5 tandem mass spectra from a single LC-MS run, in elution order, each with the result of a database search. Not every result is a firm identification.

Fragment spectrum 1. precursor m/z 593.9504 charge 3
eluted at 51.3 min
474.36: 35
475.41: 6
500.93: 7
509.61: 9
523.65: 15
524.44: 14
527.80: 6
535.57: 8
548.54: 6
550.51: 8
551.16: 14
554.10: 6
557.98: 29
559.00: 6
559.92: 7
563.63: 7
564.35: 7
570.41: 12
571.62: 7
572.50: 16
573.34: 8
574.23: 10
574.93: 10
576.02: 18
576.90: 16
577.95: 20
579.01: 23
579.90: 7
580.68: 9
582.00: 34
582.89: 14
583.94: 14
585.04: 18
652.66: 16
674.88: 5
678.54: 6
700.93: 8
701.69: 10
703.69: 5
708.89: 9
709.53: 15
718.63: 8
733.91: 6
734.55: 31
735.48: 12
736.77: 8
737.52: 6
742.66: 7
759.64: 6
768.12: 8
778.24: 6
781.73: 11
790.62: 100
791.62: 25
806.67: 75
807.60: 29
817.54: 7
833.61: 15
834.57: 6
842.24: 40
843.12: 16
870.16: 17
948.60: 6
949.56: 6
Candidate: PAGAKC[+57.0215]C[+57.0215]SDVFNQVVK
Chance of being right: 90%
Close rivals: nothing close
Theoretical neutral mass: 1778.8444 Da | Protein's organism: Saccharomyces cerevisiae | Order not shown by the fragments: G3-A4, C6-S8, F11-Q13
Fragment assignments:
474.36: 35 = b9 2+
475.41: 6 = unassigned
500.93: 7 = unassigned
509.61: 9 = unassigned
523.65: 15 = unassigned
524.44: 14 = unassigned
527.80: 6 = unassigned
535.57: 8 = unassigned
548.54: 6 = unassigned
550.51: 8 = unassigned
551.16: 14 = unassigned
554.10: 6 = unassigned
557.98: 29 = unassigned
559.00: 6 = unassigned
559.92: 7 = unassigned
563.63: 7 = unassigned
564.35: 7 = unassigned
570.41: 12 = y5-NH3
571.62: 7 = unassigned
572.50: 16 = unassigned
573.34: 8 = unassigned
574.23: 10 = unassigned
574.93: 10 = unassigned
576.02: 18 = unassigned
576.90: 16 = unassigned
577.95: 20 = unassigned
579.01: 23 = unassigned
579.90: 7 = unassigned
580.68: 9 = unassigned
582.00: 34 = unassigned
582.89: 14 = unassigned
583.94: 14 = unassigned
585.04: 18 = unassigned
652.66: 16 = unassigned
674.88: 5 = unassigned
678.54: 6 = y11 2+
700.93: 8 = unassigned
701.69: 10 = unassigned
703.69: 5 = unassigned
708.89: 9 = unassigned
709.53: 15 = b13-H2O 2+
718.63: 8 = b13 2+
733.91: 6 = unassigned
734.55: 31 = y6
735.48: 12 = y6 isotope
736.77: 8 = unassigned
737.52: 6 = unassigned
742.66: 7 = y12 2+
759.64: 6 = unassigned
768.12: 8 = b14 2+
778.24: 6 = unassigned
781.73: 11 = unassigned
790.62: 100 = unassigned
791.62: 25 = unassigned
806.67: 75 = y14 2+
807.60: 29 = unassigned
817.54: 7 = b15 2+
833.61: 15 = y7
834.57: 6 = y7 isotope
842.24: 40 = y15 2+
843.12: 16 = unassigned
870.16: 17 = unassigned
948.60: 6 = y8
949.56: 6 = unassigned

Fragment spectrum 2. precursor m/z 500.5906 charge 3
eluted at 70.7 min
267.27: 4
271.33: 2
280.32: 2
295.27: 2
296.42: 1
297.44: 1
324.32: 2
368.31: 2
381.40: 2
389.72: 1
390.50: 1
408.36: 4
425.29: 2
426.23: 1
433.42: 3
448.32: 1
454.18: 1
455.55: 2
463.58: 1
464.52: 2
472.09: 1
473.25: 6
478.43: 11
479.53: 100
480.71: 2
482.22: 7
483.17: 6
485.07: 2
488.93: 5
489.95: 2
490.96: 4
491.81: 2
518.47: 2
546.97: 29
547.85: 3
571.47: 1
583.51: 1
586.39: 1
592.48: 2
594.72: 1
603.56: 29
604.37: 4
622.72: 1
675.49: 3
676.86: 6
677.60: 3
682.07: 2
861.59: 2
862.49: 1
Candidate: M[+15.9949]FIGGLSWDTSK[+14.0157]K
Chance of being right: 55%
Close rivals: M[+15.9949]FIGGLSWD[+14.0157]TSKK (confidence 25%)
Protein's organism: Homo sapiens
Fragment assignments (first sequence):
267.27: 4 = a2
271.33: 2 = unassigned
280.32: 2 = unassigned
295.27: 2 = b2
296.42: 1 = unassigned
297.44: 1 = unassigned
324.32: 2 = unassigned
368.31: 2 = unassigned
381.40: 2 = unassigned
389.72: 1 = unassigned
390.50: 1 = unassigned
408.36: 4 = b3
425.29: 2 = unassigned
426.23: 1 = unassigned
433.42: 3 = y7 2+
448.32: 1 = unassigned
454.18: 1 = unassigned
455.55: 2 = unassigned
463.58: 1 = unassigned
464.52: 2 = unassigned
472.09: 1 = unassigned
473.25: 6 = unassigned
478.43: 11 = unassigned
479.53: 100 = unassigned
480.71: 2 = unassigned
482.22: 7 = unassigned
483.17: 6 = unassigned
485.07: 2 = unassigned
488.93: 5 = unassigned
489.95: 2 = unassigned
490.96: 4 = unassigned
491.81: 2 = unassigned
518.47: 2 = y9 2+
546.97: 29 = y10 2+
547.85: 3 = unassigned
571.47: 1 = unassigned
583.51: 1 = unassigned
586.39: 1 = unassigned
592.48: 2 = y5
594.72: 1 = unassigned
603.56: 29 = y11 2+
604.37: 4 = unassigned
622.72: 1 = unassigned
675.49: 3 = unassigned
676.86: 6 = unassigned
677.60: 3 = unassigned
682.07: 2 = unassigned
861.59: 2 = unassigned
862.49: 1 = unassigned

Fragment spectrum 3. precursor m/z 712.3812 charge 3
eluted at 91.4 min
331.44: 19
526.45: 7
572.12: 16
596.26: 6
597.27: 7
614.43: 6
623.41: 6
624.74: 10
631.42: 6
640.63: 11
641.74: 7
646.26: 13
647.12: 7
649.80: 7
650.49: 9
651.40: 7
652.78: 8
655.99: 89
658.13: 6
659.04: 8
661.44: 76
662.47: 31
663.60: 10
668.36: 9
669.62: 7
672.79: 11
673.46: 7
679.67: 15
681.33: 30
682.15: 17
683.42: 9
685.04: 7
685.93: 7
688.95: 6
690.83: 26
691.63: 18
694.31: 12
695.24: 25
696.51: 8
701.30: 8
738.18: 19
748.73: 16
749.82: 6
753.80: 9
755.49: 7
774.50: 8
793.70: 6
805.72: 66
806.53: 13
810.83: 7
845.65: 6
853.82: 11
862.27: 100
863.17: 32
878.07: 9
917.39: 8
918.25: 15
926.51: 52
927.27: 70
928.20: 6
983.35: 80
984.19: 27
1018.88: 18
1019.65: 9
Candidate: VAIQLN[+0.9840]DTHPSLAIPELM[+15.9949]R
Chance of being right: 50%
Close rivals: VAIQ[+0.9840]LNDTHPSLAIPELM[+15.9949]R (confidence 45%)
Fragment assignments (first sequence):
331.44: 19 = y5 2+
526.45: 7 = unassigned
572.12: 16 = y10 2+
596.26: 6 = unassigned
597.27: 7 = unassigned
614.43: 6 = unassigned
623.41: 6 = b6-NH3
624.74: 10 = unassigned
631.42: 6 = unassigned
640.63: 11 = y11 2+
641.74: 7 = unassigned
646.26: 13 = b12 2+
647.12: 7 = unassigned
649.80: 7 = unassigned
650.49: 9 = unassigned
651.40: 7 = unassigned
652.78: 8 = unassigned
655.99: 89 = y17 3+
658.13: 6 = unassigned
659.04: 8 = unassigned
661.44: 76 = y5
662.47: 31 = y5 isotope
663.60: 10 = unassigned
668.36: 9 = unassigned
669.62: 7 = unassigned
672.79: 11 = unassigned
673.46: 7 = unassigned
679.67: 15 = y18 3+
681.33: 30 = b13 2+
682.15: 17 = unassigned
683.42: 9 = unassigned
685.04: 7 = unassigned
685.93: 7 = unassigned
688.95: 6 = unassigned
690.83: 26 = y12 2+
691.63: 18 = unassigned
694.31: 12 = unassigned
695.24: 25 = unassigned
696.51: 8 = unassigned
701.30: 8 = unassigned
738.18: 19 = b14 2+
748.73: 16 = y13 2+
749.82: 6 = unassigned
753.80: 9 = unassigned
755.49: 7 = b7
774.50: 8 = y6
793.70: 6 = unassigned
805.72: 66 = y14 2+
806.53: 13 = unassigned
810.83: 7 = unassigned
845.65: 6 = y7
853.82: 11 = unassigned
862.27: 100 = y15 2+
863.17: 32 = unassigned
878.07: 9 = unassigned
917.39: 8 = unassigned
918.25: 15 = unassigned
926.51: 52 = y16 2+
927.27: 70 = unassigned
928.20: 6 = unassigned
983.35: 80 = y17 2+
984.19: 27 = unassigned
1018.88: 18 = y18 2+
1019.65: 9 = unassigned

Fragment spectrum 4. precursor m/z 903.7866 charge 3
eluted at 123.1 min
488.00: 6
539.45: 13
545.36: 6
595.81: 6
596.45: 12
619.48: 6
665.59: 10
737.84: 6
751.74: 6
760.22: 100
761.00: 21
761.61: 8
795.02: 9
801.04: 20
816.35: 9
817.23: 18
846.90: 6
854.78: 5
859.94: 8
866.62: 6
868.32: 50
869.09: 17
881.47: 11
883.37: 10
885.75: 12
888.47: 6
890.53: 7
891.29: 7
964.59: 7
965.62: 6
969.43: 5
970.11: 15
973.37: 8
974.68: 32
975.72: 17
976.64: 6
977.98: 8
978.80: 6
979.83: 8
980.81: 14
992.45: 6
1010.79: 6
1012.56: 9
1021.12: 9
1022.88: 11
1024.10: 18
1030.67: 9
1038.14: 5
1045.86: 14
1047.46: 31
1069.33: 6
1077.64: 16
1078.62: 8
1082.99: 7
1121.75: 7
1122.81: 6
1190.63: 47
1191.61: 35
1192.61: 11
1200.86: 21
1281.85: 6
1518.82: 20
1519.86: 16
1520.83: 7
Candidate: HEPVGVC[+57.0215]GQIIPWN[+0.9840]FPLVM[+15.9949]QGWK
Chance of being right: 45%
Close rivals: HEPVGVC[+57.0215]GQ[+0.9840]IIPWNFPLVM[+15.9949]QGWK (confidence 25%); HEPVGVC[+57.0215]GQIIPWNFPLVM[+15.9949]QGWK at M+1 (confidence 15%)
Protein's organism: Homo sapiens
Fragment assignments (first sequence):
488.00: 6 = y8 2+
539.45: 13 = b10 2+
545.36: 6 = unassigned
595.81: 6 = b11 2+
596.45: 12 = unassigned
619.48: 6 = b6
665.59: 10 = y5
737.84: 6 = unassigned
751.74: 6 = unassigned
760.22: 100 = y12 2+
761.00: 21 = unassigned
761.61: 8 = unassigned
795.02: 9 = b14 2+
801.04: 20 = unassigned
816.35: 9 = unassigned
817.23: 18 = y13 2+
846.90: 6 = unassigned
854.78: 5 = unassigned
859.94: 8 = unassigned
866.62: 6 = unassigned
868.32: 50 = b15 2+
869.09: 17 = unassigned
881.47: 11 = unassigned
883.37: 10 = unassigned
885.75: 12 = unassigned
888.47: 6 = unassigned
890.53: 7 = unassigned
891.29: 7 = unassigned
964.59: 7 = b9
965.62: 6 = unassigned
969.43: 5 = unassigned
970.11: 15 = unassigned
973.37: 8 = unassigned
974.68: 32 = y8
975.72: 17 = y8 isotope
976.64: 6 = unassigned
977.98: 8 = unassigned
978.80: 6 = unassigned
979.83: 8 = unassigned
980.81: 14 = unassigned
992.45: 6 = unassigned
1010.79: 6 = unassigned
1012.56: 9 = unassigned
1021.12: 9 = unassigned
1022.88: 11 = unassigned
1024.10: 18 = unassigned
1030.67: 9 = unassigned
1038.14: 5 = unassigned
1045.86: 14 = unassigned
1047.46: 31 = unassigned
1069.33: 6 = unassigned
1077.64: 16 = b10
1078.62: 8 = b10 isotope
1082.99: 7 = unassigned
1121.75: 7 = y9
1122.81: 6 = y9 isotope
1190.63: 47 = b11
1191.61: 35 = b11 isotope
1192.61: 11 = unassigned
1200.86: 21 = unassigned
1281.85: 6 = unassigned
1518.82: 20 = unassigned
1519.86: 16 = unassigned
1520.83: 7 = unassigned

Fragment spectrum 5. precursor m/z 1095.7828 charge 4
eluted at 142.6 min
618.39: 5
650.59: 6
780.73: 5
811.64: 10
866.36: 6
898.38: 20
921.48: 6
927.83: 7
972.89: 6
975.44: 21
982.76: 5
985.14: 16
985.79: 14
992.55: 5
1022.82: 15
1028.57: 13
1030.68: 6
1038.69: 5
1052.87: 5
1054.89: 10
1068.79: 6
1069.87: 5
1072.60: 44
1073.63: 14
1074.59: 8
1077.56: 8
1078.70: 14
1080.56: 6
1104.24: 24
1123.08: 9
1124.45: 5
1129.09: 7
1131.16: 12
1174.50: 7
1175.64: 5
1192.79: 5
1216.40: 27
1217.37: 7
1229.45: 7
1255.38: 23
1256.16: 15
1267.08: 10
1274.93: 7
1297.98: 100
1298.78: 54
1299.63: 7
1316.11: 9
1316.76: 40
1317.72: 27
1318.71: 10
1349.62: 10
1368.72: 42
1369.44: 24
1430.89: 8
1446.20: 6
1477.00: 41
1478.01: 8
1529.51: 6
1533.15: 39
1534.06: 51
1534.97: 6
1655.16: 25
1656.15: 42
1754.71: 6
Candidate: no confident match

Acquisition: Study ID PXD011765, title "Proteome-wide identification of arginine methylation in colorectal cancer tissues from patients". Source species: Homo sapiens. The study maps monomethyl-arginine and asymmetric dimethyl-arginine sites at proteome level in colorectal cancer tissue. Tissue extracts from 10 patients with stage II and III disease were pooled, digested, and methylarginine peptides were enriched with either an MMA or an ADMA motif antibody kit. Each enrichment was analysed by replicate injections. Sample conditions: material: colon tumour tissue, pooled from 10 patients; clinical group: colorectal cancer stage II and III. enzyme=trypsin. Setup: LTQ Orbitrap Velos, CID. MS2 resolution: low (0.5 m/z tolerance).